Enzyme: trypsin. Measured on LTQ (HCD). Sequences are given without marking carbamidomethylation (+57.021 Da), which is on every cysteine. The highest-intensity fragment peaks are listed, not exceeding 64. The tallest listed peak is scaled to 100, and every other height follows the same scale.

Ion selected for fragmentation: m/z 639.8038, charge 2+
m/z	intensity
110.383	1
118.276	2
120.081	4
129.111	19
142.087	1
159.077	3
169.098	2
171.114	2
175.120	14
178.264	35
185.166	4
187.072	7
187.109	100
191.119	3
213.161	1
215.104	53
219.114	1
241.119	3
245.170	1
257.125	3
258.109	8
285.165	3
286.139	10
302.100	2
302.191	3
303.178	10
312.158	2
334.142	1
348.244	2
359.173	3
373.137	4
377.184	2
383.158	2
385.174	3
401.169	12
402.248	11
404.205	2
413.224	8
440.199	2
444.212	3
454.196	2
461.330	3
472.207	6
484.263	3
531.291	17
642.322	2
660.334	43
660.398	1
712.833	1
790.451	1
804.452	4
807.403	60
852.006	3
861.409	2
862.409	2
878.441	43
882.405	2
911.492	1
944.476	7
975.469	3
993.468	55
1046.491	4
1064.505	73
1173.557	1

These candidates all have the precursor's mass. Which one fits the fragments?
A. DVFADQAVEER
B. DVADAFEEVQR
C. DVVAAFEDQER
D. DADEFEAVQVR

DVADAFEEVQR (B).

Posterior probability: 99%
Fragment ions: 175.120 [y_1], 303.178 [y_2], 402.248 [y_3], 531.291 [y_4], 660.334 [y_5], 807.403 [y_6], 404.205 [y_6 2+], 878.441 [y_7], 993.468 [y_8], 1064.505 [y_9], 215.104 [b_2], 286.139 [b_3], 401.169 [b_4], 472.207 [b_5], 642.322 [y_5-H2O], 861.409 [y_7-NH3], 1046.491 [y_9-H2O], 383.158 [b_4-H2O], 454.196 [b_5-H2O], 187.109 [a_2], 444.212 [a_5], 159.077 [int. AD-CO], 171.114 [int. VA], 187.072 [int. AD], 191.119 [int. AF-CO], 219.114 [int. AF], 258.109 [int. ADA], 334.142 [int. DAF], 120.081 [imm(F)]